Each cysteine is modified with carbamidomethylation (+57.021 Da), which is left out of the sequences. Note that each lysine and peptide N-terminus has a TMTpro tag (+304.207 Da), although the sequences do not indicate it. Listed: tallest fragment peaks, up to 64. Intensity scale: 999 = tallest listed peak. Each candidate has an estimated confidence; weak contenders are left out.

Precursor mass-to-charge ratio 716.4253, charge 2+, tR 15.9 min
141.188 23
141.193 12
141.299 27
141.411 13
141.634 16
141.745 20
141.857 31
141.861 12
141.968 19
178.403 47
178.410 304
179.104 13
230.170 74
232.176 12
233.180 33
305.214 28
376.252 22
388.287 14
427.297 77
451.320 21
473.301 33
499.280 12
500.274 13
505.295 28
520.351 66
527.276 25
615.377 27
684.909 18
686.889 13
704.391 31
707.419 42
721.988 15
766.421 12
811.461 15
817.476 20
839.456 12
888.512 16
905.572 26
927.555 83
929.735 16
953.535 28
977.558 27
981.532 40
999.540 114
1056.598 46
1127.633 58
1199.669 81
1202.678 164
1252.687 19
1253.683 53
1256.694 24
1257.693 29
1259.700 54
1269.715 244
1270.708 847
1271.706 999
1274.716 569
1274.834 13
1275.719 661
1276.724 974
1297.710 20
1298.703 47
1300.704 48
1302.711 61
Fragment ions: none made
Best match: unidentified
Neutral mass: 1430.836 Da

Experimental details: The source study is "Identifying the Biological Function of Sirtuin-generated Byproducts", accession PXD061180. Sample species: Homo sapiens. Experimental condition: strain: HCT116; material: cell lysate; extract: soluble fraction after 48-58 °C heat gradient; multiplexed treatments: water control, O-acetyl-ADP-ribose, ADP-ribose, nicotinamide, NAD, AMP (1 mM each). Proteins were cut into peptides with trypsin. These are HCD spectra acquired on Orbitrap Fusion Lumos.